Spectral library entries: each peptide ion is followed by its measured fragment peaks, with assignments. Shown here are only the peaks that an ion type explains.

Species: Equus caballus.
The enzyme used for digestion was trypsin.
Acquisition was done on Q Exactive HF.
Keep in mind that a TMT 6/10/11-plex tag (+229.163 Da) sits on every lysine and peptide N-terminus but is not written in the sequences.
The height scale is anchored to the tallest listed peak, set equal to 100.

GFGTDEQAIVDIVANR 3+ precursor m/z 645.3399
120.081	100	imm. F
175.119	19	y1
230.170	39	tag ion
245.077	18	int. DE
328.186	18	int. IVD
360.199	18	y3
459.267	22	y4
491.281	17	b3
572.351	43	y5
592.328	27	b4
687.378	52	y6
707.353	76	b5
786.446	53	y7
836.398	34	b6
899.529	19	y8
964.456	25	b7
970.566	15	y9
1035.495	31	b8
How sure: 0.99

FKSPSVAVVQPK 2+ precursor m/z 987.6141
230.170	52	tag ion
376.276	14	y1
377.239	6	b1
473.328	100	y2
552.845	4	b6²⁺
583.378	5	y3-H2O
584.359	10	y3-NH3
588.363	18	b7²⁺
601.387	15	y3
637.897	19	b8²⁺
687.431	10	b9²⁺
700.455	10	y4
706.502	6	a2
734.496	16	b2
751.460	8	b10²⁺
793.534	7	a3
799.518	4	y5
821.528	15	b3
870.561	6	y6
979.110	8	prec-NH3²⁺
1005.612	5	b5
1076.686	5	a6
1104.682	11	b6
1153.713	8	y9
1175.719	17	b7
1240.747	5	y10
1274.788	21	b8
1373.856	21	b9
1473.918	6	a10
1501.914	27	b10
How sure: 0.99